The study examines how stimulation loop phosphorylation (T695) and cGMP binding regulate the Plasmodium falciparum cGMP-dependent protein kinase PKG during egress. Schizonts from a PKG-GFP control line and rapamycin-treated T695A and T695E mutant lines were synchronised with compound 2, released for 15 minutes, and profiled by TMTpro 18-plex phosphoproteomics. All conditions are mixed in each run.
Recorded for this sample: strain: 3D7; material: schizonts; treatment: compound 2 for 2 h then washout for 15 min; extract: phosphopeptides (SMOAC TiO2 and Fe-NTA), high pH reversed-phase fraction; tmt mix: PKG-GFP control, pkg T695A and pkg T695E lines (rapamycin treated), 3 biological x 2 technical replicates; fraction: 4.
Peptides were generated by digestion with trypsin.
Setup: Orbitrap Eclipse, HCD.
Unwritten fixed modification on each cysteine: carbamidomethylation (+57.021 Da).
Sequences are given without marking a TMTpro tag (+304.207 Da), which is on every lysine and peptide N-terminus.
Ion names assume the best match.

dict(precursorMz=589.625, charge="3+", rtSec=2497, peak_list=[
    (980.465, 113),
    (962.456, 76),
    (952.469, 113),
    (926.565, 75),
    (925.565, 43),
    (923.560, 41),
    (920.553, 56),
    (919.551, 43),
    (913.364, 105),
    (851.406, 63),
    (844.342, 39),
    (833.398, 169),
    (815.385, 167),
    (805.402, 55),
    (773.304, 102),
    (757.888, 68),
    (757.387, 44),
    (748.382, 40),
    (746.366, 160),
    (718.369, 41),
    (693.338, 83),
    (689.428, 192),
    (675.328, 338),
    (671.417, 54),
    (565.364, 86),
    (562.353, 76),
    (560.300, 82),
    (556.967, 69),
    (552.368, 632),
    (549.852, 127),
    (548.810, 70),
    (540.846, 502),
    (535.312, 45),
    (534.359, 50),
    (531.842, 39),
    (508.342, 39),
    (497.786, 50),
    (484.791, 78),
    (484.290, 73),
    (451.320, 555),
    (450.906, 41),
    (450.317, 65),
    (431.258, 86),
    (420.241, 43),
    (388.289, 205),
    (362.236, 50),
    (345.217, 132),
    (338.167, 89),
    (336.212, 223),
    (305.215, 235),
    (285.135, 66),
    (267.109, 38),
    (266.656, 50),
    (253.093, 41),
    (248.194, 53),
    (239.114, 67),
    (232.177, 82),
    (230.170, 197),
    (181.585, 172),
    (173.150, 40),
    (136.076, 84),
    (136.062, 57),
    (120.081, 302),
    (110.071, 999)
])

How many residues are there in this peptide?
10 residues long.

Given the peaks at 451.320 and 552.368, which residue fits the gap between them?
A difference of 101.048 is observed; it matches threonine (T), residue mass 101.048.

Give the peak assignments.
451.32 is y(1)+, 552.37 is y(2)+, 689.43 is y(3)+, 345.22 is y(3)++, 497.79 is y(6)++, 362.24 is b(1)+, 773.30 is b(4)+, 844.34 is b(5)+, 534.36 is y(2)-H2O+, 671.42 is y(3)-H2O+, 336.21 is y(3)-H2O++, 431.26 is b(2)-H3PO4+, 560.30 is b(3)-H3PO4+, 675.33 is b(4)-H3PO4+, 746.37 is b(5)-H3PO4+, 833.40 is b(6)-H3PO4+, 913.36 is b(6)-H2O+, 980.47 is b(7)-H3PO4+, 556.97 is precursor-H3PO4+++, 239.11 is int. HT, 285.14 is int. FH, 110.07 is imm. H, 120.08 is imm. F, 305.22 is tag ion

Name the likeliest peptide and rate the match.
1. GS(+79.97)EDASFHTK (0.99)

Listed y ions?
y1, y2, y3 and y6.

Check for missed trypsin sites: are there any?
No, none.

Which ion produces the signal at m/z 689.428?
Peak m/z 689.428 -> y(3)+: the last 3 residues (HTK), charge 1+.

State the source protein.
Inner membrane complex protein 1f, putative (PF3D7_1351700, A0A5K1K988), residues 984 to 993.